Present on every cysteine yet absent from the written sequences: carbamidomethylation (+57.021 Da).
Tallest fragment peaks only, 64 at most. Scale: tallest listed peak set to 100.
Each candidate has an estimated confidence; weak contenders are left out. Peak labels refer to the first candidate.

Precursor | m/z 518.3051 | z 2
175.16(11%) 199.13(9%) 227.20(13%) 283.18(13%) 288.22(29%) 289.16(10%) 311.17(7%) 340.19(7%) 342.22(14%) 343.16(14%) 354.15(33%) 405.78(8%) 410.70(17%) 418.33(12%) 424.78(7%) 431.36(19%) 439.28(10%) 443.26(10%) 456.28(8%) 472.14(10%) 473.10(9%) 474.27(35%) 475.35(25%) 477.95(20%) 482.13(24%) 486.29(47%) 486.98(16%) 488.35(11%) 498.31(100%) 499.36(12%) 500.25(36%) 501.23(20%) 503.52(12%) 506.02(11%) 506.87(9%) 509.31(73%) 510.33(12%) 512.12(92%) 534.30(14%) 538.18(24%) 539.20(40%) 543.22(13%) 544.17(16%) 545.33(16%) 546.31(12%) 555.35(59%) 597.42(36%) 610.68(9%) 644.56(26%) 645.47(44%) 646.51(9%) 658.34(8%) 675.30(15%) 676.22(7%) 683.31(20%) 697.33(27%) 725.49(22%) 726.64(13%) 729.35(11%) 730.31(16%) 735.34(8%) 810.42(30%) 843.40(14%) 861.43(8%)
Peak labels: 175.16 (y1), 288.22 (y2), 498.31 (y4), 597.42 (y5), 725.49 (y6), 311.17 (b2), 439.28 (b3), 538.18 (b4), 861.43 (b7), 730.31 (b6-18), 843.40 (b7-18), 283.18 (a2), 509.31 (p-18^2), 499.36 (y4+i), 726.64 (y6+i)
Hits:
1. M[+15.9949]YKVPLIR, near certain
Modified residues: oxidation on M1
Elemental formula: C48H82N12O11S
Calculated mass: 1034.5947 Da
Explained intensity: 29%
Backbone bonds with an ion: 5 of 7
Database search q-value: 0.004
Observed mass: 1034.596 Da
Termini: one end was not made by the enzyme
Order taken from the database: M1-Y2, P5-L6

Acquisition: Derived from Homo sapiens. The sample: method: Orbitrap Fusion Lumos, trypsin digest, CID. Proteins were digested with trypsin. Fragmentation was done with CID. Low-resolution MS/MS; allow 0.5 m/z on fragment masses.